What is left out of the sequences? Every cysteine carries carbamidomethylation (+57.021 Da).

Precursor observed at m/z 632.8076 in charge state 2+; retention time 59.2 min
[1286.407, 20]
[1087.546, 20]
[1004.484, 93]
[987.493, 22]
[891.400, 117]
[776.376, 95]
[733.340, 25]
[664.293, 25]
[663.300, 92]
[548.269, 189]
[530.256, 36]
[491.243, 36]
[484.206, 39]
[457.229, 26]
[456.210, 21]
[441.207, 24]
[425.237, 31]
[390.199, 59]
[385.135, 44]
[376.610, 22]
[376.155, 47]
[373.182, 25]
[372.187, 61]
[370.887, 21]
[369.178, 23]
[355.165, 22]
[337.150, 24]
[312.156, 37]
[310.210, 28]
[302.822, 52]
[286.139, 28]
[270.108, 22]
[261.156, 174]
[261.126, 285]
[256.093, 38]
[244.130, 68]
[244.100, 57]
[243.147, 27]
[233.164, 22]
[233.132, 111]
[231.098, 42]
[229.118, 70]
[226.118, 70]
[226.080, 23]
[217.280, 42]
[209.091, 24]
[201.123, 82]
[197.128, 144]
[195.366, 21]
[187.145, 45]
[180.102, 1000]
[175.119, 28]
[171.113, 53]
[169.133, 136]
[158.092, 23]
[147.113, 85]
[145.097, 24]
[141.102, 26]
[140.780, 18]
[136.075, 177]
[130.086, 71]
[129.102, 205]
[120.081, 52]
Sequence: IM(+15.99)IDLDGTENK
Confidence: confident, 99%
Runners-up: none close
Modified residues: oxidation on M2; Elemental formula: C52H89N13O21S; Theoretical neutral mass: 1263.6017 Da; Precursor error: -0.8 ppm; Bonds covered: 9 of 10; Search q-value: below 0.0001; Protein's organism: Proteus mirabilis; Measured neutral mass: 1263.601 Da; Order not shown by the fragments: I1-M2
Peak labels:
m/z 147.11: y1 +K
m/z 261.16: y2 +N
m/z 390.20: y3 +E
m/z 491.24: y4 +T
m/z 548.27: y5 +G
m/z 663.30: y6 +D
m/z 776.38: y7 +L
m/z 891.40: y8 +D
m/z 1004.48: y9 +I
m/z 261.13: b2 +IM(+15.99)
m/z 129.10: y1-18
m/z 130.09: y1-17
m/z 243.15: y2-18
m/z 244.13: y2-17
m/z 372.19: y3-18
m/z 530.26: y5-18
m/z 197.13: b2-64
m/z 310.21: b3-64
m/z 425.24: b4-64
m/z 233.13: a2
m/z 286.14: internal LDG
m/z 376.16: internal M(+15.99)ID
m/z 457.23: internal IDLD

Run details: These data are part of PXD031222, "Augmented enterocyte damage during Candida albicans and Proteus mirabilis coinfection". The study covers Candida albicans and Proteus mirabilis HI4320. Recorded for this sample: strain: HI4320; medium: KBM cell culture medium; treatment: none (unconditioned medium); time: 5 h. Digestion enzyme: trypsin. MS/MS acquired on Q Exactive HF.